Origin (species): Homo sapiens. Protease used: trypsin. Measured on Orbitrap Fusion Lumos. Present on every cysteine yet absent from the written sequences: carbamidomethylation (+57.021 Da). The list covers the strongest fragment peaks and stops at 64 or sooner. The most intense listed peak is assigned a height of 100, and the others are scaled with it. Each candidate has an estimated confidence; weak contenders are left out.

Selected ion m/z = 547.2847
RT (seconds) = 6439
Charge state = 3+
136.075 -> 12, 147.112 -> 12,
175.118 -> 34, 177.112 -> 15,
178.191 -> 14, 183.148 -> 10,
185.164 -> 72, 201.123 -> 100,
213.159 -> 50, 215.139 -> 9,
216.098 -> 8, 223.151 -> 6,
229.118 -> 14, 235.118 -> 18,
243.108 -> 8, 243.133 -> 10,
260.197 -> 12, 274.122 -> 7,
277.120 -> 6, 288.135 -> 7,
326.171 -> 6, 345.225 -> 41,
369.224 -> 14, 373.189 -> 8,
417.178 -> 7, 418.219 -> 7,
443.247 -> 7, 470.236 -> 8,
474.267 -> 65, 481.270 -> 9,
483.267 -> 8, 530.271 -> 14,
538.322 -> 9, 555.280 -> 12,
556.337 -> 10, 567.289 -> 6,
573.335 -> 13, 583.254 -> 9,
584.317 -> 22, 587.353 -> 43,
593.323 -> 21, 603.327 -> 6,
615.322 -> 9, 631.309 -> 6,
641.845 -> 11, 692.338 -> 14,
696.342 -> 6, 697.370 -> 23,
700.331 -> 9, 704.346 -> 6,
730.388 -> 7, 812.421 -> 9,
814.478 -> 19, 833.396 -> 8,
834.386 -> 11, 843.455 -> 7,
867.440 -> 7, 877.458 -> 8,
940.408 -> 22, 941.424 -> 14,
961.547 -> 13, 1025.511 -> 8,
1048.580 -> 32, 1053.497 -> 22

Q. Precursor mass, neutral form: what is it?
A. From (m/z − 1.00728) × 3 we get 1638.832 Da.

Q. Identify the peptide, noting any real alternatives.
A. DLEPHSFGGLLEGIR
Estimated confidence: very strong
Also possible: none close

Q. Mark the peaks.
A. 201.123: a2; 474.267: y4; 587.353: y5; 345.225: y3; 175.118: y1; 1048.580: y10; 697.370: y13-H2O++; 584.317: y11-H2O++; 1053.497: b10; 940.408: b9; 593.323: y11++; 814.478: y8; 235.118: internal PH; 229.118: b2; 961.547: y9; 641.845: y12++; 243.133: internal LE; 215.139: internal LE-CO; 1025.511: a10